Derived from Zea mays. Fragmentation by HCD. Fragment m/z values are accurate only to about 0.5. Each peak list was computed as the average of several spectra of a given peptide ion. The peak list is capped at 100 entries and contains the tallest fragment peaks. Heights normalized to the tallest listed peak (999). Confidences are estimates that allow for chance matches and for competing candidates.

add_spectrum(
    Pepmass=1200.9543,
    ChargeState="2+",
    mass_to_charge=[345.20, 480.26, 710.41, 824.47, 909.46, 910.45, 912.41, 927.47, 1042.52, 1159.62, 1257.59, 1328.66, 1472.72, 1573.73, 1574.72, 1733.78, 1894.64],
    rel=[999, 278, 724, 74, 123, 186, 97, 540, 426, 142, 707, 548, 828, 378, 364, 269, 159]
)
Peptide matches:
1) TDQYC(cam)C(cam)TGSATDNC(cam)GPTDYSK | highly likely
Monoisotopic mass: 2399.8940 Da; Bond coverage: 8 of 20; Order not fixed by the main ion series: T1-Q3, Y4-C5, G8-S9, T11-N13, C14-G15, P16-K21
Annotation:
- 710.41: y6
- 927.47: y8
- 1257.59: y11
- 1328.66: y12
- 1472.72: y14
- 1573.73: y15
- 1733.78: y16
- 345.20: b3
- 909.46: y8-H2O
- 910.45: y8-NH3
- 912.41: b7-NH3
- 480.26: a4
- 1574.72: y15 isotope